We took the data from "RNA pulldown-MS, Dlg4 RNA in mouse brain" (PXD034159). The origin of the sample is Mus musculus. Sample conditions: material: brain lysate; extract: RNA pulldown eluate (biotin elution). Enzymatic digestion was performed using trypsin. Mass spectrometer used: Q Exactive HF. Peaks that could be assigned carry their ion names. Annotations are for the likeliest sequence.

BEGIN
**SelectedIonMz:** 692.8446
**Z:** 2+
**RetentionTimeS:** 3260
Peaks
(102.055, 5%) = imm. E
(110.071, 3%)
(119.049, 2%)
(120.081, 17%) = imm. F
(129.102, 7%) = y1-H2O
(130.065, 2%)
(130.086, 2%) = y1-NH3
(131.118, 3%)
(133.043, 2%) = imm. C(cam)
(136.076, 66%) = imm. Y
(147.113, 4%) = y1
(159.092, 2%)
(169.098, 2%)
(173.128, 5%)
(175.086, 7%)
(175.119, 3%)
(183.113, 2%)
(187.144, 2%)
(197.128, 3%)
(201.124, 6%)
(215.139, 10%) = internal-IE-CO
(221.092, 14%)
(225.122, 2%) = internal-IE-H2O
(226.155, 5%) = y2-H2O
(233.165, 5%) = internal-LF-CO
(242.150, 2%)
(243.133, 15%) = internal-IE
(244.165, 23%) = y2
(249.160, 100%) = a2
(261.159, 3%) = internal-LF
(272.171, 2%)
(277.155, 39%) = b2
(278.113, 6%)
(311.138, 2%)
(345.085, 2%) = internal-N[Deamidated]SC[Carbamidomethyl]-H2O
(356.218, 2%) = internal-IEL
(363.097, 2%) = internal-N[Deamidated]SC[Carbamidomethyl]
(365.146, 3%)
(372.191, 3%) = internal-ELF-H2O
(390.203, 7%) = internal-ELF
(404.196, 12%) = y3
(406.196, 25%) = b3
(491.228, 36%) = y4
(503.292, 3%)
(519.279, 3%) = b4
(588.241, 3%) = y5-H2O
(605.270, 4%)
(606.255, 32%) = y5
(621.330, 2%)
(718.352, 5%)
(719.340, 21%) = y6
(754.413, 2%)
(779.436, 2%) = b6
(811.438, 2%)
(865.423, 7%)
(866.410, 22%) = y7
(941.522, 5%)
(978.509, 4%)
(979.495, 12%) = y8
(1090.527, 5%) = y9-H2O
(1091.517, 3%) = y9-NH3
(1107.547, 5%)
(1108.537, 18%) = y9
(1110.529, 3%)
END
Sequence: YIELFLN[Deamidated]SC[Carbamidomethyl]PK
Estimated confidence: very high, 99%
Close rivals: none
Protein match: G-rich sequence factor 1 (Grsf1, Q8C5Q4)
Taxon: Mus musculus